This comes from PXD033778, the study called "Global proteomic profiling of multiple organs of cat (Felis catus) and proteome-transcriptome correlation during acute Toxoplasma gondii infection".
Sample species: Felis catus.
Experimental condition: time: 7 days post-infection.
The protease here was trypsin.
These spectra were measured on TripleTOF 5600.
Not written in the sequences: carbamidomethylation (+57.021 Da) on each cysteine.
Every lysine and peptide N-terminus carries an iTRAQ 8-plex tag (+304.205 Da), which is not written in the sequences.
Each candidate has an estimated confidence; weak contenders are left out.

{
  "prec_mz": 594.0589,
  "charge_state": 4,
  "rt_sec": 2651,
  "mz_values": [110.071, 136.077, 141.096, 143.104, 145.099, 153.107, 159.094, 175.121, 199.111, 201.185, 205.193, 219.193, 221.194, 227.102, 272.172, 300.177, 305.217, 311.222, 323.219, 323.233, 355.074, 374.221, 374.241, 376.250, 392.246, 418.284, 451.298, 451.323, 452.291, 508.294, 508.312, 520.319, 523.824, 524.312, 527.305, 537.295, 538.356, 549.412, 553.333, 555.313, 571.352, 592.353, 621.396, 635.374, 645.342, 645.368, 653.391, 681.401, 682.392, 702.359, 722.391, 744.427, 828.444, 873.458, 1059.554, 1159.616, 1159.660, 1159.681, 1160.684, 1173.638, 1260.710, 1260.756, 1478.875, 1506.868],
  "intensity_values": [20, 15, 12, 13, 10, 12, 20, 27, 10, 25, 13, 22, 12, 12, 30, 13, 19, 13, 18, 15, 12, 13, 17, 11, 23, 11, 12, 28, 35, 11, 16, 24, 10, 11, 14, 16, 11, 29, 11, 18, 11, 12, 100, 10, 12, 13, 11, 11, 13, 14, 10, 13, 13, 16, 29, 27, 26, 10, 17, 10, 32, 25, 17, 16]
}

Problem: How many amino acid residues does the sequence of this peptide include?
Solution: Its length is 16 residues.

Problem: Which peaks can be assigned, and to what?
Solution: 175.121 y(1)+ +R, 272.172 y(2)+ +P, 508.294 y(4)+ +HV, 645.368 y(5)+ +H, 744.427 y(6)+ +V, 873.458 y(7)+ +E, 1059.554 y(8)+ +W, 392.246 b(1)+ +S, 555.313 b(2)+ +Y, 537.295 b(2)-H2O+, 527.305 a(2)+, 110.071 immonium H, 136.077 immonium Y, 159.094 immonium W

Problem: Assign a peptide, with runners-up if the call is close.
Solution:
1) SYFPESWLWEVHHVPR: near certain

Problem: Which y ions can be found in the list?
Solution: y1, y2, y4, y5, y6, y7 and y8.

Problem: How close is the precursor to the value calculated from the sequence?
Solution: That is an error of +2.4 ppm, since the calculated m/z is 594.0575.

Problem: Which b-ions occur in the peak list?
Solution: b1 and b2.